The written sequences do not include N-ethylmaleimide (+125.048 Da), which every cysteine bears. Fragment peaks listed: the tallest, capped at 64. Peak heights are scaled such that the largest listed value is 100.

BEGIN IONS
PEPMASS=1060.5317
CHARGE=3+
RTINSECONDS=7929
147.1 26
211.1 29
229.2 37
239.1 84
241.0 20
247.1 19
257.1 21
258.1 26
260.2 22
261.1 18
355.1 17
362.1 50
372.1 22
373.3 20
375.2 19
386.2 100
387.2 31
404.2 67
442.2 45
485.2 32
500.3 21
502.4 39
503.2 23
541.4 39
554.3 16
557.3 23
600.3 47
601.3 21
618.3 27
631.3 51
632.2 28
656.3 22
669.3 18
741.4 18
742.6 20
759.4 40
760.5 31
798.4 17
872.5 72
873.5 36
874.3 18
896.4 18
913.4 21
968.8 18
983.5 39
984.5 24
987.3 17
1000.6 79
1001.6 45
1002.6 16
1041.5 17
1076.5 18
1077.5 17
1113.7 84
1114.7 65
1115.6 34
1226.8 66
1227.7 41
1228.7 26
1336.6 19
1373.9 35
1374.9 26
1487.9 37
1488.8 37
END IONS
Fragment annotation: 147.1 y1, 229.2 a2, 257.1 b2, 260.2 y2, 373.3 y3, 386.2 b3-H2O, 387.2 b3-H2O 13C, 404.2 b3, 502.4 y4, 557.3 y9 2+, 600.3 b5-H2O, 601.3 b5-H2O 13C, 618.3 b5, 631.3 y5, 632.2 y5 13C, 741.4 y6-H2O, 759.4 y6, 872.5 y7, 873.5 y7 13C, 913.4 b8-NH3, 983.5 y8-NH3, 984.5 y8-NH3 13C, 1000.6 y8, 1001.6 y8 13C, 1041.5 b9-H2O, 1113.7 y9, 1114.7 y9 13C, 1226.8 y10, 1227.7 y10 13C, 1373.9 y11, 1374.9 y11 13C, 1487.9 y12, 1488.8 y12 13C
Shortlist:
  (ac)-TLM(ox)VDPSQEVQENYNFLLQLQEELLK, low, 45%
  none of these, low, 55%
Neutral mass: 3178.573 Da

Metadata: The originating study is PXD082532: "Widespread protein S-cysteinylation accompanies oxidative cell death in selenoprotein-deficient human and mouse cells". Species listed for the study: Homo sapiens and Mus musculus. Sample details: extract: in-gel tryptic digest. Digested with trypsin. Instrument = Orbitrap Fusion Lumos; fragmentation = HCD. Fragment tolerance: 0.5 m/z.